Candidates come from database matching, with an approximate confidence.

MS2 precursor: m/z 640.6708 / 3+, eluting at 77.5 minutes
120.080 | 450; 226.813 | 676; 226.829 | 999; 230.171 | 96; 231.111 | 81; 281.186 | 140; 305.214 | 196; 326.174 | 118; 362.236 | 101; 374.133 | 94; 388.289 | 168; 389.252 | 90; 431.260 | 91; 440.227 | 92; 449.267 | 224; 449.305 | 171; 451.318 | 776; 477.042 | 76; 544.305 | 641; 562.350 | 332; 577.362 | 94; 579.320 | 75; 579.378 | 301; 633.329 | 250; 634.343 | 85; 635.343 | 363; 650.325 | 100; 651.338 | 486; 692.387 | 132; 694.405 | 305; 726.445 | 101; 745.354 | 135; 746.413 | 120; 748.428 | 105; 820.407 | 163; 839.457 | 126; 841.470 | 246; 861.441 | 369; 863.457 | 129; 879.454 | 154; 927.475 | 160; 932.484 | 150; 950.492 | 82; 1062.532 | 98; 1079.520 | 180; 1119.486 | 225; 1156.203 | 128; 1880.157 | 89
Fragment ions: 451.318 (y1), 579.378 (y2), 694.405 (y3), 841.470 (y4), 635.343 (y8 2+), 362.236 (b1), 449.267 (b2), 651.338 (b3), 879.454 (b5), 950.492 (b6), 1079.520 (b7), 562.350 (y2-NH3), 431.260 (b2-H2O), 633.329 (b3-H2O), 746.413 (b4-H2O), 861.441 (b5-H2O), 932.484 (b6-H2O), 120.080 (immonium F), 305.214 (tag ion)
Proposed peptides: {"(+304.21)-GSW(+15.99)LDAEFDQK(+304.21)": "medium"}
Neutral mass: 1918.991 Da

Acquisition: The enzyme used for digestion was trypsin. Measured on Orbitrap Fusion Lumos.